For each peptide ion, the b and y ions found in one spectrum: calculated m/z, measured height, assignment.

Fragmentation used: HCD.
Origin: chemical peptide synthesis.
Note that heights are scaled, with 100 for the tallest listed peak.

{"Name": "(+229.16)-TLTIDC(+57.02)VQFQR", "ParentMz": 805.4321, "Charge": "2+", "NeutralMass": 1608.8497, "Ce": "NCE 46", "productMz": [175.119, 303.178, 331.218, 444.302, 450.246, 545.350, 578.305, 658.434, 677.373, 773.461, 837.404, 933.491, 952.431, 1032.560, 1065.515], "intensity": [90, 17, 100, 57, 14, 92, 8, 21, 9, 98, 43, 23, 8, 3, 4], "ann": ["y1", "y2", "b1", "b2", "y3", "b3", "y4", "b4", "y5", "b5", "y6", "b6", "y7", "b7", "y8"]}

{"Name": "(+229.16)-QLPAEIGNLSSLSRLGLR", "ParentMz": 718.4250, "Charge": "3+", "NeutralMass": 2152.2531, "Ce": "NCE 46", "productMz": [175.119, 288.203, 345.224, 351.224, 358.229, 407.767, 451.283, 458.309, 471.313, 494.799, 551.341, 568.366, 636.873, 639.403, 693.415, 757.936, 768.445, 793.455, 841.981, 881.529, 898.523, 901.558, 938.551, 988.590, 1052.594, 1272.738], "intensity": [38, 2, 7, 1, 100, 1, 1, 10, 71, 2, 2, 4, 2, 25, 5, 2, 38, 1, 7, 2, 3, 1, 4, 1, 3, 2], "ann": ["y1", "y2", "y3", "y6²⁺", "b1", "y7²⁺", "y8²⁺", "y4", "b2", "y9²⁺", "y10²⁺", "b3", "y12²⁺", "b4", "y13²⁺", "y14²⁺", "b5", "y15²⁺", "y16²⁺", "b6", "y17²⁺", "y8", "b7", "y9", "b8", "y12"]}

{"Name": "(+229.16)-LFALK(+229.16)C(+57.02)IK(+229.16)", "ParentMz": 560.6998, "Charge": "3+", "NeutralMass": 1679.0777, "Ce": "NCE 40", "productMz": [343.254, 376.276, 489.360, 490.323, 503.828, 516.354, 560.370, 561.360, 595.888, 596.370, 649.390, 652.912, 669.423, 674.444, 1006.648, 1031.702, 1119.732, 1190.770, 1191.732, 1337.838], "intensity": [54, 42, 20, 35, 12, 15, 46, 100, 26, 32, 43, 9, 51, 22, 11, 2, 8, 5, 3, 3], "ann": ["b1", "y1", "y2", "b2", "y4²⁺", "b5²⁺", "y5²⁺", "b3", "y6²⁺", "b6²⁺", "y3", "b7²⁺", "y7²⁺", "b4", "y4", "b5", "y5", "y6", "b6", "y7"]}

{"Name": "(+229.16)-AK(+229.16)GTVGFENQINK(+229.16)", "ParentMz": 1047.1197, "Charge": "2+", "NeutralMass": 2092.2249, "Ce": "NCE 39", "productMz": [301.207, 376.276, 486.816, 490.319, 560.350, 603.403, 624.871, 658.465, 681.893, 715.487, 731.461, 745.922, 816.534, 845.504, 859.486, 897.020, 915.603, 972.624, 974.547, 1119.693, 1178.637, 1248.735, 1277.705, 1362.778, 1490.837], "intensity": [20, 100, 8, 95, 5, 31, 17, 52, 27, 16, 12, 30, 36, 23, 9, 12, 28, 17, 11, 15, 20, 11, 6, 14, 18], "ann": ["b1", "y1", "b6²⁺", "y2", "b7²⁺", "y3", "b8²⁺", "b2", "b9²⁺", "b3", "y4", "b10²⁺", "b4", "y5", "b12²⁺", "y12²⁺", "b5", "b6", "y6", "b7", "y8", "b8", "y9", "b9", "b10"]}

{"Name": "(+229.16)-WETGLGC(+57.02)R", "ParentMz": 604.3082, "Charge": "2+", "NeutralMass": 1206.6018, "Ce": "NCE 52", "productMz": [175.119, 335.150, 392.171, 416.250, 505.255, 545.292, 562.277, 646.340, 663.324, 703.361, 792.367, 816.445], "intensity": [100, 10, 13, 41, 5, 37, 9, 19, 11, 28, 3, 1], "ann": ["y1", "y2", "y3", "b1", "y4", "b2", "y5", "b3", "y6", "b4", "y7", "b5"]}

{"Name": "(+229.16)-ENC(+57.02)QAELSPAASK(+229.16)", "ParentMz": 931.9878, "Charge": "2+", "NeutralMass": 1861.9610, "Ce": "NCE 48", "productMz": [359.213, 376.276, 463.308, 473.256, 534.345, 605.382, 633.286, 702.435, 761.345, 789.467, 832.382, 902.551, 961.425, 1074.509, 1161.541], "intensity": [100, 55, 40, 55, 22, 5, 39, 28, 46, 8, 26, 2, 25, 3, 2], "ann": ["b1", "y1", "y2", "b2", "y3", "y4", "b3", "y5", "b4", "y6", "b5", "y7", "b6", "b7", "b8"]}

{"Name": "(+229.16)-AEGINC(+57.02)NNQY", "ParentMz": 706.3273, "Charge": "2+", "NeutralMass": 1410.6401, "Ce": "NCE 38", "productMz": [182.081, 301.207, 310.140, 430.250, 487.271, 600.355, 714.398, 874.429, 988.472, 1102.515], "intensity": [6, 21, 5, 31, 100, 94, 74, 18, 14, 8], "ann": ["y1", "b1", "y2", "b2", "b3", "b4", "b5", "b6", "b7", "b8"]}

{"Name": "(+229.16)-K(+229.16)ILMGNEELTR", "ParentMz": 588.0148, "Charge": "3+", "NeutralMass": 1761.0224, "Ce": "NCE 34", "productMz": [175.119, 276.167, 294.218, 350.760, 389.251, 407.302, 472.822, 501.333, 518.293, 558.354, 587.428, 622.875, 687.397, 743.939, 794.463, 818.400, 949.441, 1062.525], "intensity": [99, 8, 56, 70, 48, 97, 37, 16, 33, 27, 10, 73, 100, 29, 21, 46, 31, 14], "ann": ["y1", "y2", "b1²⁺", "b2²⁺", "y3", "b3²⁺", "b4²⁺", "b5²⁺", "y4", "b6²⁺", "b1", "b7²⁺", "b8²⁺", "b9²⁺", "b10²⁺", "y7", "y8", "y9"]}

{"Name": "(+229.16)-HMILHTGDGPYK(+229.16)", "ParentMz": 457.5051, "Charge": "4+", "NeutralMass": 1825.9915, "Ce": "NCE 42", "productMz": [184.118, 249.638, 287.837, 306.180, 318.700, 362.723, 367.229, 376.276, 378.869, 397.876, 431.252, 481.776, 498.270, 510.287, 539.339, 567.800, 596.311, 611.354, 636.392, 724.438, 861.497], "intensity": [3, 3, 2, 6, 4, 3, 31, 100, 2, 1, 12, 6, 37, 7, 54, 14, 12, 42, 2, 44, 2], "ann": ["b1²⁺", "b2²⁺", "b5³⁺", "b3²⁺", "y3²⁺", "b4²⁺", "b1", "y1", "b8³⁺", "b9³⁺", "b5²⁺", "b6²⁺", "b2", "b7²⁺", "y2", "b8²⁺", "b9²⁺", "b3", "y3", "b4", "b5"]}

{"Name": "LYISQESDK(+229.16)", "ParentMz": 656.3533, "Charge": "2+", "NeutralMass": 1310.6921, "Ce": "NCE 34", "productMz": [277.155, 376.276, 390.239, 418.222, 461.738, 477.271, 491.303, 518.280, 578.335, 707.377, 835.436, 922.468, 1035.552], "intensity": [100, 44, 9, 4, 5, 4, 19, 3, 65, 55, 18, 65, 14], "ann": ["b2", "y1", "b3", "y5²⁺", "y6²⁺", "b4", "y2", "y7²⁺", "y3", "y4", "y5", "y6", "y7"]}

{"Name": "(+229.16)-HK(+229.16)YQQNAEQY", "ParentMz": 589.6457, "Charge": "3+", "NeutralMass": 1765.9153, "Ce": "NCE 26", "productMz": [182.081, 310.140, 362.747, 444.279, 508.308, 572.337, 629.359, 664.877, 729.399, 793.428], "intensity": [10, 6, 2, 4, 5, 10, 23, 38, 100, 33], "ann": ["y1", "y2", "b2²⁺", "b3²⁺", "b4²⁺", "b5²⁺", "b6²⁺", "b7²⁺", "b8²⁺", "b9²⁺"]}

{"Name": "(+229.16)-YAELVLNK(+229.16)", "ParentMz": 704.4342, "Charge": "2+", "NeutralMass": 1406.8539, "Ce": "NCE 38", "productMz": [376.276, 393.234, 464.271, 490.319, 593.313, 603.403, 702.471, 706.397, 805.466, 815.555, 918.550, 944.598, 1015.635, 1032.593], "intensity": [70, 86, 46, 61, 100, 64, 31, 76, 55, 18, 18, 11, 17, 7], "ann": ["y1", "b1", "b2", "y2", "b3", "y3", "y4", "b4", "b5", "y5", "b6", "y6", "y7", "b7"]}

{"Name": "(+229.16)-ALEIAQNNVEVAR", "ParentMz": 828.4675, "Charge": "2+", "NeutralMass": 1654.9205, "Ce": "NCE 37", "productMz": [175.119, 246.156, 301.207, 345.224, 414.291, 474.267, 543.334, 573.336, 656.418, 687.378, 727.455, 801.421, 855.514, 929.480, 969.557, 1000.517, 1083.600, 1113.601, 1182.668, 1242.644, 1311.711, 1355.728, 1410.779], "intensity": [50, 10, 77, 31, 38, 9, 100, 8, 55, 8, 41, 12, 25, 13, 11, 38, 15, 33, 5, 24, 7, 22, 3], "ann": ["y1", "y2", "b1", "y3", "b2", "y4", "b3", "y5", "b4", "y6", "b5", "y7", "b6", "y8", "b7", "y9", "b8", "y10", "b9", "y11", "b10", "y12", "b11"]}

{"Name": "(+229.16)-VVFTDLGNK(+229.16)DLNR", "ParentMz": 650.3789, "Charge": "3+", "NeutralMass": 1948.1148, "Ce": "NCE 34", "productMz": [175.119, 289.162, 329.239, 402.246, 428.307, 437.769, 494.790, 517.273, 523.301, 575.375, 579.843, 637.357, 676.423, 687.881, 716.932, 761.415, 774.445, 791.450, 810.949, 830.987, 874.531, 888.009, 904.534, 1045.595], "intensity": [14, 2, 19, 37, 12, 2, 1, 2, 4, 6, 100, 2, 3, 3, 4, 8, 35, 35, 16, 3, 2, 11, 2, 1], "ann": ["y1", "y2", "b1", "y3", "b2", "y5²⁺", "y6²⁺", "y4", "y7²⁺", "b3", "y8²⁺", "y9²⁺", "b4", "y10²⁺", "b9²⁺", "y11²⁺", "b10²⁺", "b5", "y12²⁺", "b11²⁺", "y5", "b12²⁺", "b6", "y7"]}